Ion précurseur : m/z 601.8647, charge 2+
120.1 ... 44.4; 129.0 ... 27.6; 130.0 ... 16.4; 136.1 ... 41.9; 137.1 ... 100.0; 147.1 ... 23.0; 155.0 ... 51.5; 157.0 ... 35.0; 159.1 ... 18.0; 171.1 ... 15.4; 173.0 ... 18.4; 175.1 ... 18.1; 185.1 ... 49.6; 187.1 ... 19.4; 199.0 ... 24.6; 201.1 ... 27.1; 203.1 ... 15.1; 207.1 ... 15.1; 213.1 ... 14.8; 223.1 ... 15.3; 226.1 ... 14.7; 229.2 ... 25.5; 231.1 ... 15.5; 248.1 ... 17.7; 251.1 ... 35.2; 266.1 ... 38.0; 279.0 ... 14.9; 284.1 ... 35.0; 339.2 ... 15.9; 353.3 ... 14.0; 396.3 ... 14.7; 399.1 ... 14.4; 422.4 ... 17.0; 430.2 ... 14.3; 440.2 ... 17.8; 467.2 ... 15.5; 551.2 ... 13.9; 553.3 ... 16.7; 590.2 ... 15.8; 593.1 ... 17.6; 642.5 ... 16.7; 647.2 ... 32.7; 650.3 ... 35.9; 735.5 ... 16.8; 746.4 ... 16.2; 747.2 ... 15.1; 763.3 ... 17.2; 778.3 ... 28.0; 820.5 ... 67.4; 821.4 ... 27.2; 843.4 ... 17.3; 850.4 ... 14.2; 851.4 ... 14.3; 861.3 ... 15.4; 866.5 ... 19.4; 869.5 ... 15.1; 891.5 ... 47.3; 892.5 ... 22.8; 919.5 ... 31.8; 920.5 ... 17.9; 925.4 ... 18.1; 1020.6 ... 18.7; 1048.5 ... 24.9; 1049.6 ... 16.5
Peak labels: y1 +K[Label:13C(6)15N(2)] (155.0), y2 +E (284.1), y4 +GV (440.2), y5 +L (553.3), b3 +GR[Label:13C(6)15N(4)]D (339.2), b5 +IV (551.2), b6 +V (650.3), b7 +L (763.3), b8 +G (820.5), b9 +V (919.5), b10 +E (1048.5), y1-H2O (137.1), y2-H2O (266.1), b2-NH3 (207.1), b7-NH3 (746.4), a7 (735.5), a10 (1020.6), b8 M+1 (821.4), b9 M+1 (920.5), b10 M+1 (1049.6)
Suggested sequence: GR[Label:13C(6)15N(4)]DIVVLGVEK[Label:13C(6)15N(2)]
ID confidence: 99%
Competing matches: none close
Modifications: a heavy SILAC label on R2 and a heavy SILAC label on K11 | Error: -0.1 ppm | Share of listed intensity explained: 39% | Neutral mass: 1201.715 Da

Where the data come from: Derived from Homo sapiens. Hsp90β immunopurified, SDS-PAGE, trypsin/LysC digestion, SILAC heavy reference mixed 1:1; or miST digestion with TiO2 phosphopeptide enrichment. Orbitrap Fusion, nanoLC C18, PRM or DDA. Acquired on Orbitrap Fusion. Fragment masses are of low resolution, good to about 0.5 m/z.